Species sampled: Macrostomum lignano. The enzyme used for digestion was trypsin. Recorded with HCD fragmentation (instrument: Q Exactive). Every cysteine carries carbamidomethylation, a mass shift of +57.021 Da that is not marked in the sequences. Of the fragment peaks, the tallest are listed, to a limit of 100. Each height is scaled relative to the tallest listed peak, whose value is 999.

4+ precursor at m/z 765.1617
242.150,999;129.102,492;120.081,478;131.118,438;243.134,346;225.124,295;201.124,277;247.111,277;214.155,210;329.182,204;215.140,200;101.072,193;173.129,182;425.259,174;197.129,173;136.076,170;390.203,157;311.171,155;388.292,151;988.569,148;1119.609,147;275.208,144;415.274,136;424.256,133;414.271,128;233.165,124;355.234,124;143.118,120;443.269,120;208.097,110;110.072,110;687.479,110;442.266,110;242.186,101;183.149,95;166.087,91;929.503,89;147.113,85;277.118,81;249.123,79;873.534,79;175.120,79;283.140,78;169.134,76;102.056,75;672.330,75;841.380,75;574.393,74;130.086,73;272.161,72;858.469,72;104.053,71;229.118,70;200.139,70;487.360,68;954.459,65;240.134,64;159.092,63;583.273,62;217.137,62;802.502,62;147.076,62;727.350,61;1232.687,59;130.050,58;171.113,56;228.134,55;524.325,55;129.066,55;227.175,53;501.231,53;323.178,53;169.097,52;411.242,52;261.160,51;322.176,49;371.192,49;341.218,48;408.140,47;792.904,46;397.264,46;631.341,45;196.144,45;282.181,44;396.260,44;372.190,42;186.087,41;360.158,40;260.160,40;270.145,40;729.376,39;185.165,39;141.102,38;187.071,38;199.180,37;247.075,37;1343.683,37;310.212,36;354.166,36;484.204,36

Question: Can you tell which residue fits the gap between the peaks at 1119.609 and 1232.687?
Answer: Spacing 113.078 -> leucine or isoleucine (L/I), residue mass 113.084.

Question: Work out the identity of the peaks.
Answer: 147.113 [y1], 275.208 [y2], 388.292 [y3], 487.360 [y4], 574.393 [y5], 687.479 [y6], 802.502 [y7], 873.534 [y8], 988.569 [y9], 1119.609 [y10], 1232.687 [y11], 242.150 [b2], 355.234 [b3], 631.341 [b5], 792.904 [b14++], 129.102 [y1-H2O], 130.086 [y1-NH3], 1343.683 [y24-NH3++], 225.124 [b2-NH3], 214.155 [a2], 283.140 [internal PAN], 360.158 [internal LMD], 371.192 [internal QIE], 372.190 [internal IEF-H2O], 390.203 [internal IEF], 101.072 [Q immonium], 102.056 [E immonium], 104.053 [M immonium], 120.081 [F immonium]

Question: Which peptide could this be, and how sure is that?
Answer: IQIEFLGESREPANIQLMDADLSVLKK [very strong, 99%]

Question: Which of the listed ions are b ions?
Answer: b2, b3, b5 and b14.

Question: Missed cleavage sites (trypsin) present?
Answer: No cut occurred after R10 and K26, so the count is 2.

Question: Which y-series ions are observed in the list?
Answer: y1, y2, y3, y4, y5, y6, y7, y8, y9, y10 and y11.

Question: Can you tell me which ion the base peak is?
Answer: mz=242.150; ion=b2; description=the first 2 residues (IQ), charge 1+